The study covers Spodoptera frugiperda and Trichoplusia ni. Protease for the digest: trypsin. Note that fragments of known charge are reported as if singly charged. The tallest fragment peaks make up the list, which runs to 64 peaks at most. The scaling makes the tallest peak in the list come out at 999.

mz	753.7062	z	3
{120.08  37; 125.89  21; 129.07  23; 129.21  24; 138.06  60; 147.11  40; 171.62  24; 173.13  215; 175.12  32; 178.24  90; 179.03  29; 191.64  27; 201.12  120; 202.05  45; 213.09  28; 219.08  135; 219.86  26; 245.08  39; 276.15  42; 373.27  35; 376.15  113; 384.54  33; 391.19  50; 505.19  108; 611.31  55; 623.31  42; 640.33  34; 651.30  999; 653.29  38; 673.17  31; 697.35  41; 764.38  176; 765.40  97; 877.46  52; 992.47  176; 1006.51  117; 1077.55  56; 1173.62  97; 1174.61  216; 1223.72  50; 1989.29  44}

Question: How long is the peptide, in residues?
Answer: It contains 20 residues.

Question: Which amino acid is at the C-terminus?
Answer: Lysine, symbol K.

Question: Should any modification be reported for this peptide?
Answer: No modification to report.

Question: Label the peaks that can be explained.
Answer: y(1) = 147.11, a(2) = 173.13, b(2) = 201.12, int(PD) = 213.09, int(DE) = 245.08, y(2) = 276.15, int(PYD) = 376.15, y(3) = 391.19, int(PDLGID) = 611.31, b(6)-NH3 = 623.31, b(6) = 640.33, y(5) = 651.30, b(7) = 697.35, y(6) = 764.38, y(7) = 877.46, y(8) = 1006.51, y(9) = 1077.55

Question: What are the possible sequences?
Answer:
  SLNPDLGIDEQAELLPYDEK, 0.99

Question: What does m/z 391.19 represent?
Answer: Peak at m/z 391.19, assigned y(3): the last 3 residues (DEK), charge 1+.